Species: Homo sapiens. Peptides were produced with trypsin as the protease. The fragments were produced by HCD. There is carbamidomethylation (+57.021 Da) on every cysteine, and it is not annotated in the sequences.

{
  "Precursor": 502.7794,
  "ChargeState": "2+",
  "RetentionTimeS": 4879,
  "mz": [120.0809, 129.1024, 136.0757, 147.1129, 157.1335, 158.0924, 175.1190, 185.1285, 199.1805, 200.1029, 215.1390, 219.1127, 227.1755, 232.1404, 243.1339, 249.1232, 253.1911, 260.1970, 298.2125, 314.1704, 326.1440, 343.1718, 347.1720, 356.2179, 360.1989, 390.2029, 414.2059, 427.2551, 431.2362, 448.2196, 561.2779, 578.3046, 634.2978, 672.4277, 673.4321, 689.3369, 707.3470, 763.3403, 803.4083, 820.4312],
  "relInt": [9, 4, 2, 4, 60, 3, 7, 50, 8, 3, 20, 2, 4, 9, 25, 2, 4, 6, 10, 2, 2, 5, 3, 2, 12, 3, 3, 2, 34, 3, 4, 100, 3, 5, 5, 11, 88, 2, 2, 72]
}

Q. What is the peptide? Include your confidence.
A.
1. ALLEFAQGR (confidence 0.99)

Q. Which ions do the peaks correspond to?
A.
  175.12 y1
  232.14 y2
  360.20 y3
  431.24 y4
  578.30 y5
  707.35 y6
  820.43 y7
  185.13 b2
  298.21 b3
  427.26 b4
  158.09 y1-17
  343.17 y3-17
  414.21 y4-17
  561.28 y5-17
  689.34 y6-18
  803.41 y7-17
  157.13 a2
  199.18 internal LL-28
  200.10 internal AQ
  215.14 internal LE-28
  219.11 internal FA
  227.18 internal LL
  243.13 internal LE
  347.17 internal FAQ
  356.22 internal LLE
  390.20 internal LEF
  120.08 immonium F